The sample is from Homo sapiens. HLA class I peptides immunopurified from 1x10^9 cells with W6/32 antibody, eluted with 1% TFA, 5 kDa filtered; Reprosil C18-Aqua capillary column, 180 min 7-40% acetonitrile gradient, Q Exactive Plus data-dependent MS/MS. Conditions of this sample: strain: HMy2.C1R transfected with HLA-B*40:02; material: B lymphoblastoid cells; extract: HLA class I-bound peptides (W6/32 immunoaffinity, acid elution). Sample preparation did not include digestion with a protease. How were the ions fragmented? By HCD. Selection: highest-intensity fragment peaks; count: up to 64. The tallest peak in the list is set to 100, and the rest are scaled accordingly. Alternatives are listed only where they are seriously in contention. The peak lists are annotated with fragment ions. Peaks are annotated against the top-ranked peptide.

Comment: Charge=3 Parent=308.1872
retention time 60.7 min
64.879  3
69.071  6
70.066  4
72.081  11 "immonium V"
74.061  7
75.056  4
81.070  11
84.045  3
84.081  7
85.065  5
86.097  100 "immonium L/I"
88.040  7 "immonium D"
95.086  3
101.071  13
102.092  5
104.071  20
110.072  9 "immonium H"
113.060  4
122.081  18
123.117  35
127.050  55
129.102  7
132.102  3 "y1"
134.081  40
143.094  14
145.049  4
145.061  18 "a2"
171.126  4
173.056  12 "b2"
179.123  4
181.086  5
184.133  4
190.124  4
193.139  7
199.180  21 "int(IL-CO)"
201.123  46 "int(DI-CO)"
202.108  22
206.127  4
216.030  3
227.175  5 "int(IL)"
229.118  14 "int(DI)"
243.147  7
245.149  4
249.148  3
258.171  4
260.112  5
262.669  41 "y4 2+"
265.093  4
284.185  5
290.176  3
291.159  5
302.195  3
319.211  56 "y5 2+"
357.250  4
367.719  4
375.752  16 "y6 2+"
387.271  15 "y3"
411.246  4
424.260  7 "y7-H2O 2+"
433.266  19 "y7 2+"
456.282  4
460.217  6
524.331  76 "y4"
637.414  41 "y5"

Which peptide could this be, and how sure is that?
GDILHRVL 0.99

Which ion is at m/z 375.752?
Peak at m/z 375.752, assigned y6 2+: the last 6 residues (ILHRVL), charge 2+.

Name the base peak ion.
The ion immonium L/I accounts for m/z 86.097: the immonium ion of leucine or isoleucine.

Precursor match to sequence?
That is an error of +0.2 ppm, since the calculated m/z is 308.1871.

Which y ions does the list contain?
y1, y3, y4, y5, y6 and y7.